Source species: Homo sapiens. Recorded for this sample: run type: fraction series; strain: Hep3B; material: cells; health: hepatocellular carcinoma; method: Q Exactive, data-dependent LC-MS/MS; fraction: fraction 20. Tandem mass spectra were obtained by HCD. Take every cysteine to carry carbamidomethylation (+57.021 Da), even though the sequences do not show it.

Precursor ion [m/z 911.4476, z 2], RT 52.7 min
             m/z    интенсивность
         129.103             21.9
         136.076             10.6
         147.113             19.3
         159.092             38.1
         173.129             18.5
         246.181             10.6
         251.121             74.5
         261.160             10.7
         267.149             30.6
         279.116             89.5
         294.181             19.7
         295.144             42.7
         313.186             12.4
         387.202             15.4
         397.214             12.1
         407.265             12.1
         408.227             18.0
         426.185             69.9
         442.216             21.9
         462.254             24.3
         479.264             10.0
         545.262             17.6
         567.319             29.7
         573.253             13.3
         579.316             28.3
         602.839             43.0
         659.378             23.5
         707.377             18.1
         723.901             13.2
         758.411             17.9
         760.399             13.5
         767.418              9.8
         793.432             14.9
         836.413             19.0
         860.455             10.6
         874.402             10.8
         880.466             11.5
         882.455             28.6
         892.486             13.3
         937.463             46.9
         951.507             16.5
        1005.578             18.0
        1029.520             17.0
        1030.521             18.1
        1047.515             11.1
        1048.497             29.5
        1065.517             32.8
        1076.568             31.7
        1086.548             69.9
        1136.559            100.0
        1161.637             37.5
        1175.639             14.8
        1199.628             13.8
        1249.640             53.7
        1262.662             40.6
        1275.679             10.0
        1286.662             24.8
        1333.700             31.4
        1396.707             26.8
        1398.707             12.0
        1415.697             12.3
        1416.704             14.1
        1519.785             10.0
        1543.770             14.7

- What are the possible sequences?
  MFFFLAQTEQGDIFK, 99%

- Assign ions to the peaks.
  129.103 y1-H2O
147.113 y1
251.121 a2
261.160 FL internal
267.149 FF-CO internal
279.116 b2
294.181 y2
295.144 FF internal
313.186 LAQ internal
407.265 y3
408.227 FFL internal
426.185 b3
442.216 FFF internal
479.264 FFLA internal
545.262 a4
573.253 b4
579.316 y5
707.377 y6
836.413 y7
937.463 y8
1047.515 y9-H2O
1048.497 y9-NH3
1065.517 y9
1136.559 y10
1249.640 y11
1396.707 y12
1543.770 y13